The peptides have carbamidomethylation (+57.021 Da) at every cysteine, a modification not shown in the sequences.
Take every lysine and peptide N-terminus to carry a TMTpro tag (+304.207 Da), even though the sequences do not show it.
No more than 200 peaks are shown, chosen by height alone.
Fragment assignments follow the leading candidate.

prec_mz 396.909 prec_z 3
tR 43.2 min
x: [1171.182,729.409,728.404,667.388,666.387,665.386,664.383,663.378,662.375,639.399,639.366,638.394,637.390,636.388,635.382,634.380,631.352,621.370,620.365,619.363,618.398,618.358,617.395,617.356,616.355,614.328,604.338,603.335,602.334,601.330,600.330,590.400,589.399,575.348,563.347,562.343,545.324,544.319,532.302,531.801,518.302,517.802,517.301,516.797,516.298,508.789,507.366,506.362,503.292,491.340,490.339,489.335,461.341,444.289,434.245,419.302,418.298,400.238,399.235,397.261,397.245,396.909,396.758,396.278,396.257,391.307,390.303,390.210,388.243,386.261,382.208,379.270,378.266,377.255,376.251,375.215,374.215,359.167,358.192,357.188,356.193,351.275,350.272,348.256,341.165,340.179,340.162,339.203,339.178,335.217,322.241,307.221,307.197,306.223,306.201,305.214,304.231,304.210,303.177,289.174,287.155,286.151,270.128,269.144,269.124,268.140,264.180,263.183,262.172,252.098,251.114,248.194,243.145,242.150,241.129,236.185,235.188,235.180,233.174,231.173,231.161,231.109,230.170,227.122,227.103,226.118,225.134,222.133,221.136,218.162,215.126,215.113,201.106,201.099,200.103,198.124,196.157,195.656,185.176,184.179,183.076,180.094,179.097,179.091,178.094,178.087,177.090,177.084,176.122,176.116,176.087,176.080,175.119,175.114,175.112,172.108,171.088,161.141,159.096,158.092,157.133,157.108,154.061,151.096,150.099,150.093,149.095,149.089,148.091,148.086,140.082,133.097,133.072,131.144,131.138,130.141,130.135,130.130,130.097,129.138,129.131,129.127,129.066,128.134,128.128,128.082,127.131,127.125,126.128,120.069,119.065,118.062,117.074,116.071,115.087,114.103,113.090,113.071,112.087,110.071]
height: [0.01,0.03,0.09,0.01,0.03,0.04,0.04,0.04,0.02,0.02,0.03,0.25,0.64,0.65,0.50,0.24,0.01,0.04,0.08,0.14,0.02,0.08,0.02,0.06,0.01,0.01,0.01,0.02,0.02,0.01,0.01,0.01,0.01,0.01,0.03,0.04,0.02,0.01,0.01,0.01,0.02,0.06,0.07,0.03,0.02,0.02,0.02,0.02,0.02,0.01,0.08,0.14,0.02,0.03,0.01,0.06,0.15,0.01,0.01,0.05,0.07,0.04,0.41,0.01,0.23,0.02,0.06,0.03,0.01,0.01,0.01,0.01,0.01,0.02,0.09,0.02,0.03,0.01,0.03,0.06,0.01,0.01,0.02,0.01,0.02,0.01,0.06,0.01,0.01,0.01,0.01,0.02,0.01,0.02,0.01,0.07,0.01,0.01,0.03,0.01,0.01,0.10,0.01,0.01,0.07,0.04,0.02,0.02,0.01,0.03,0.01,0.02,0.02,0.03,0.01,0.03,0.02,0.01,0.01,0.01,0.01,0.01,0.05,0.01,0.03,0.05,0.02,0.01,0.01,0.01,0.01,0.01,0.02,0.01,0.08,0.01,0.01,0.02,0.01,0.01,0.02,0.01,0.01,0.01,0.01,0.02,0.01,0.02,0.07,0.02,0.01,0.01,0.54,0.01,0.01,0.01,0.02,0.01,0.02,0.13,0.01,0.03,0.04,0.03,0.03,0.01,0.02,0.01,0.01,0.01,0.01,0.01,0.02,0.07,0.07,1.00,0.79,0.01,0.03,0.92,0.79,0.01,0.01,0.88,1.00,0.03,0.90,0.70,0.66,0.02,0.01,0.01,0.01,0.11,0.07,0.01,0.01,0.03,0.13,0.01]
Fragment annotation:
175.119 y1
303.177 y2
390.210 y3
503.292 y4
631.352 y5
728.404 y6
231.161 b1(2+)
157.108 y1-H2O
158.092 y1-NH3
286.151 y2-NH3
243.145 y4-H2O(2+)
614.328 y5-NH3
356.193 y6-NH3(2+)
396.909 parent(3+)
112.087 imm(R-NH3)
305.214 cleaved tag
126.128 reporter
127.125 reporter
127.131 reporter
128.128 reporter
128.134 reporter
129.127 reporter
129.131 reporter
129.138 reporter
130.130 reporter
130.135 reporter
130.141 reporter
131.138 reporter
131.144 reporter
113.090 imm(R-NH3) iso1
159.096 y1-NH3 iso1
287.155 y2-NH3 iso1
729.409 y6 iso1
Ranked matches:
* RPQLSQR (secure, 99%)
Modifications: only the fixed ones | Calculated mass: 1187.7059 Da | Share of listed intensity explained: 57% | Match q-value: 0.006 | Protein match: Protein furry homolog-like (FRYL, O94915) | Species: Homo sapiens | Neutral mass: 1187.705 Da

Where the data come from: Organism: Homo sapiens. The proteins had been digested by trypsin. Fragmentation was carried out by HCD, with Orbitrap Exploris 480 as the instrument.